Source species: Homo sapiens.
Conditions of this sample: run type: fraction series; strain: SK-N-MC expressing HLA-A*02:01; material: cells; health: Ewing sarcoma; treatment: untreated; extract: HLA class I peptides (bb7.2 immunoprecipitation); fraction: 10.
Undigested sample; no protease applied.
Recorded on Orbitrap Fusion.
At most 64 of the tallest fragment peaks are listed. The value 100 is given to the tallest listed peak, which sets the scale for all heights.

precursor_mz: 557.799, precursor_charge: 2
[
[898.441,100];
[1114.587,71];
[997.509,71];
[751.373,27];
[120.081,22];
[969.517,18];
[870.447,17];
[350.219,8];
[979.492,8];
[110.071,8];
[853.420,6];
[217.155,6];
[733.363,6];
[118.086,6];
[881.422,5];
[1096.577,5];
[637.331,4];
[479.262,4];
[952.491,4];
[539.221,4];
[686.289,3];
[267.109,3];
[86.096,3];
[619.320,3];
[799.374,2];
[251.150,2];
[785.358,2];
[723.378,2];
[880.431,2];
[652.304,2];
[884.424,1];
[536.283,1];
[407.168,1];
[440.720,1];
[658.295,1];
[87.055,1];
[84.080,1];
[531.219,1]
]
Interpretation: VLHEGTNFVV (99%)
Monoisotopic mass: 1113.5819 Da
Explained intensity: 93%
Protein match: Scaffold protein ILK (ILK, Q13418)
Protein positions: 280-289
Annotation: 86.096 L/I immonium | 87.055 N immonium | 110.071 H immonium | 118.086 y1 | 120.081 F immonium | 217.155 y2 | 251.150 internal LH | 267.109 internal HE | 350.219 b3 | 440.720 b8-H2O(2+) | 479.262 b4 | 536.283 b5 | 619.320 b6-H2O | 637.331 b6 | 723.378 a7 | 733.363 b7-H2O | 751.373 b7 | 870.447 a8 | 880.431 b8-H2O | 881.422 b8-NH3 | 884.424 y8-H2O | 898.441 b8 | 969.517 a9 | 979.492 b9-H2O | 997.509 b9 | 1114.587 p